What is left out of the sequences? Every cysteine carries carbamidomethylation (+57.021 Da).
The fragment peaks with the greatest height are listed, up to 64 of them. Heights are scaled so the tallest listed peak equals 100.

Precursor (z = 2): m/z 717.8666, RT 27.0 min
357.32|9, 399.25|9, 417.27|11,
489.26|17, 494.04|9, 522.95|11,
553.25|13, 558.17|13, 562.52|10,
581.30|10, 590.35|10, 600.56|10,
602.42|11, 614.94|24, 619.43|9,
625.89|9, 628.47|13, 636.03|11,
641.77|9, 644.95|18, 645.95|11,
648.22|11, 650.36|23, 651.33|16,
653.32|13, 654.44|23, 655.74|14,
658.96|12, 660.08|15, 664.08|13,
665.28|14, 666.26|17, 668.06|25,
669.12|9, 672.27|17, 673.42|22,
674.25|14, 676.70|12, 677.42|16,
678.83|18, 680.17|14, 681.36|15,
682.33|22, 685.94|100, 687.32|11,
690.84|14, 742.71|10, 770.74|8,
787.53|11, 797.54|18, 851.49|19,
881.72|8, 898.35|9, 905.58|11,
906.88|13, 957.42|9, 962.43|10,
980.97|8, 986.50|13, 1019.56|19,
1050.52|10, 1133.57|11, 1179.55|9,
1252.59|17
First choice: AALEAQNALHNM[+15.9949]K[+8.0142], near certain, 99%
Mods: oxidation on M12 and a heavy SILAC label on K13 | Molecular formula: C53[13C]6H99N17[15N]2O20S | Mass error: +0.7 ppm | Share of listed intensity explained: 15% | Backbone bonds with an ion: 7 of 12 | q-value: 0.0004 | Source protein: CUGBP Elav-like family member 1 (CELF1, Q92879) | Protein positions: 71-83 | Observed mass: 1433.719 Da
Marked peaks: a4 (357.32), y3-NH3 (399.25), y4 (553.25), y10++ (590.35), y5 (666.26), b7-NH3 (681.36), y7 (851.49), b10 (1019.56), y9 (1050.52), b11 (1133.57), y10 (1179.55)

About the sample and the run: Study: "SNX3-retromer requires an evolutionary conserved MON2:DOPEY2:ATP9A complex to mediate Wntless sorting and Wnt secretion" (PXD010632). The sample analysed here came from Homo sapiens. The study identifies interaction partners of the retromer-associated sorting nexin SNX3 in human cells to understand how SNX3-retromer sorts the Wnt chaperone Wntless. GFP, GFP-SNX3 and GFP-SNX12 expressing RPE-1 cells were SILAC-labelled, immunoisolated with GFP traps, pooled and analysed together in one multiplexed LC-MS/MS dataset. Protein digestion was performed with trypsin. Instrument used: LTQ Orbitrap Velos. Fragmentation used: CID. Fragment tolerance: 0.5 m/z.